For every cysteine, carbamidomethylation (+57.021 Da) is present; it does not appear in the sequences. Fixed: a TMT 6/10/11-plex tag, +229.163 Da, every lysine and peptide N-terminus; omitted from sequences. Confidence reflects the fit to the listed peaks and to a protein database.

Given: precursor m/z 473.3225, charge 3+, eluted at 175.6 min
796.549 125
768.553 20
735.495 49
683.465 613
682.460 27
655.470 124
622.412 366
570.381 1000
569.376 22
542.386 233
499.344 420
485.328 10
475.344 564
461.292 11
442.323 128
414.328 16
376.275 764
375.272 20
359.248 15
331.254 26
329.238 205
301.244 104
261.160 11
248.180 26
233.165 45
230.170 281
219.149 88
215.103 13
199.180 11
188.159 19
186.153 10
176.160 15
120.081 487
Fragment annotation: 120.081 immonium F | 230.170 tag ion | 233.165 internal-LF-CO | 261.160 internal-LF | 301.244 a1 | 329.238 b1 | 359.248 y1-NH3 | 376.275 y1 | 414.328 a2 | 442.323 b2 | 475.344 y2 | 499.344 b3 | 542.386 a4 | 570.381 b4 | 622.412 y3 | 655.470 a5 | 683.465 b5 | 735.495 y4 | 768.553 a6 | 796.549 b6
Sequences that fit:
1. VLGALLFVK - firm
Theoretical neutral mass: 1416.9474 Da
Precursor mass error: -1.2 ppm
Share of listed intensity explained: 95%
Backbone bonds with an ion: 8 of 8
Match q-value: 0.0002
Organism: Homo sapiens
Measured neutral mass: 1416.946 Da

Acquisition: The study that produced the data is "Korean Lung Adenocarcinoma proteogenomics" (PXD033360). Sampled organism(s): Homo sapiens. The sample: material: lung tissue; clinical group: never-smoker lung adenocarcinoma without EGFR or ALK alteration; extract: tryptic peptides, high-pH reversed-phase fraction, global proteome; fraction: 19. The proteins were cleaved with trypsin. Note that the data were acquired on Q Exactive with HCD fragmentation.